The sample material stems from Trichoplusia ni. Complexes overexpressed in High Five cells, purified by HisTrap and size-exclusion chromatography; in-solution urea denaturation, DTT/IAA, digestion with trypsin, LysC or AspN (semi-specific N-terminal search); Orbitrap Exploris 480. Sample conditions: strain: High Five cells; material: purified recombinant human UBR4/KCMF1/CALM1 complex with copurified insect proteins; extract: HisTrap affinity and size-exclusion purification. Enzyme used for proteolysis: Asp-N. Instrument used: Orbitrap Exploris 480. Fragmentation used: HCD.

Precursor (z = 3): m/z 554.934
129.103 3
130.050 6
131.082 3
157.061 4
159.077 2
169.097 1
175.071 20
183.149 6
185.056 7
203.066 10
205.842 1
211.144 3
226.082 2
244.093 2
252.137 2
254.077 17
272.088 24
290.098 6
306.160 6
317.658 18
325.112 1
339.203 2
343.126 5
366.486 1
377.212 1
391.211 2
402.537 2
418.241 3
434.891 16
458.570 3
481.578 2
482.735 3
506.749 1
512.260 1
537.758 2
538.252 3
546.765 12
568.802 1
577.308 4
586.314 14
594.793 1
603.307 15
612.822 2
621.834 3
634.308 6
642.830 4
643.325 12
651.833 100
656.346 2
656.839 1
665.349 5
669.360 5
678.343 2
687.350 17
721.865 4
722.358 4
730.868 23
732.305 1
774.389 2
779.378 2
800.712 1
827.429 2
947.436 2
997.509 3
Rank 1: DSSAPLQSKDGRDRM, 99%
Modifications: none; Elemental formula: C65H111N23O26S; Monoisotopic mass: 1661.7791 Da; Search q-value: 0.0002; From protein: Protein PRRC2C-like (LOC113493000, A0A7E5VE28); Position in protein: 360-374; Protein's organism: Trichoplusia ni; Neutral mass: 1661.780 Da; Residues the ladder does not order: S8-D10, G11-D13, R14-M15
Matched peaks:
m/z 306.160: y2+
m/z 634.308: y5+
m/z 317.658: y5++
m/z 482.735: y8++
m/z 546.765: y9++
m/z 603.307: y10++
m/z 651.833: y11++
m/z 687.350: y12++
m/z 458.570: y12+++
m/z 730.868: y13++
m/z 774.389: y14++
m/z 203.066: b2+
m/z 290.098: b3+
m/z 732.305: y6-NH3+
m/z 947.436: y8-NH3+
m/z 537.758: y9-H2O++
m/z 538.252: y9-NH3++
m/z 594.793: y10-NH3++
m/z 642.830: y11-H2O++
m/z 643.325: y11-NH3++
m/z 678.343: y12-H2O++
m/z 721.865: y13-H2O++
m/z 722.358: y13-NH3++
m/z 185.056: b2-H2O+
m/z 272.088: b3-H2O+
m/z 343.126: b4-H2O+
m/z 175.071: a2+
m/z 131.082: SA-CO internal
m/z 159.077: SA internal
m/z 169.097: AP internal
m/z 183.149: PL-CO internal
m/z 211.144: PL internal
m/z 339.203: PLQ internal
m/z 669.360: PLQSKD internal